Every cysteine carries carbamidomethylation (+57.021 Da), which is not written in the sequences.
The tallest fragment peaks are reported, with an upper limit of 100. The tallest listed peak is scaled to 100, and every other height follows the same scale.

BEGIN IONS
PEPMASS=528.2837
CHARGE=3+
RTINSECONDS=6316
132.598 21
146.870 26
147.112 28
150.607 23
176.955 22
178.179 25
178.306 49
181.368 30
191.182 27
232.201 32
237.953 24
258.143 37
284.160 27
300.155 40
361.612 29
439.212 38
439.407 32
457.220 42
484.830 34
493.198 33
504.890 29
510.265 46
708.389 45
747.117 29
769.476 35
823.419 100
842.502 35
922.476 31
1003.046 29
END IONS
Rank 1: ADLIFTVDFEIATK (prob. 90%)
Mods: none
Molecular formula: C74H115N15O23
Theoretical neutral mass: 1581.8290 Da
Precursor mass error: +0.2 ppm
Explained intensity: 24%
Bonds covered: 5 of 13
From protein: Cytoplasmic dynein 1 heavy chain 1 (DYNC1H1, Q14204)
Organism: Homo sapiens
Measured neutral mass: 1581.829 Da
Fragment ions: y1 at 147.112 | y6 at 708.389 | y7 at 823.419 | y8 at 922.476 | b3 at 300.155

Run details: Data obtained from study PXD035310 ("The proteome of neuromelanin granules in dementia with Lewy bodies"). The sample analysed here came from Homo sapiens. The proteins were cleaved with trypsin. Run on Orbitrap Fusion Lumos, fragmented with HCD.